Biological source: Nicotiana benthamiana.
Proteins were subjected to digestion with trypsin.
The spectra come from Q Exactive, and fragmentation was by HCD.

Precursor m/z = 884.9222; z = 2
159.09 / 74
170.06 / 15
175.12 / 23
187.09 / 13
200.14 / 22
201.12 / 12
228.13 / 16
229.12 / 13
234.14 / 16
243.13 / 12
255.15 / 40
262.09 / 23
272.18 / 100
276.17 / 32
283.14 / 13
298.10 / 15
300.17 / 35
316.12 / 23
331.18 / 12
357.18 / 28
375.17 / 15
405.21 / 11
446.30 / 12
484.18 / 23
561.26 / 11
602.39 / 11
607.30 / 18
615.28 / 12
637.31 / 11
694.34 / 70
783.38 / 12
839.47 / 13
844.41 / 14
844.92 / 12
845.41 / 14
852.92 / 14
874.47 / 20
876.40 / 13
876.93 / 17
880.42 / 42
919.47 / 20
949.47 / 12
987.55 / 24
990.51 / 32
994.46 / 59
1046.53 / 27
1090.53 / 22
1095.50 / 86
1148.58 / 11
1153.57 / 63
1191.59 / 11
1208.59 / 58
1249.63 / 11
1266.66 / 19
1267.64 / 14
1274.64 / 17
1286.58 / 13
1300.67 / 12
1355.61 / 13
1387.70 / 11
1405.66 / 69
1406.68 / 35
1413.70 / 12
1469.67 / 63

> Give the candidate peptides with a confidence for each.
WLGGM[Oxidation]LTNWSTTETR
Estimated probability: 99%

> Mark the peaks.
imm W = 159.09 | y1 = 175.12 | internal LGG = 228.13 | internal GGM[Oxidation] = 262.09 | a2 = 272.18 | y2 = 276.17 | b2 = 300.17 | internal WST = 375.17 | y3 = 405.21 | y5 = 607.30 | y6 = 694.34 | precursor-CH4SO++ = 852.92 | precursor-NH3++ = 876.40 | y7 = 880.42 | y8 = 994.46 | y9 = 1095.50 | y10 = 1208.59 | y11 = 1355.61 | y13 = 1469.67

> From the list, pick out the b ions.
b2.

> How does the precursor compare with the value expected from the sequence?
The deviation from the calculated m/z of 884.9198 is +2.7 ppm.

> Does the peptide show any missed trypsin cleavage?
There are none.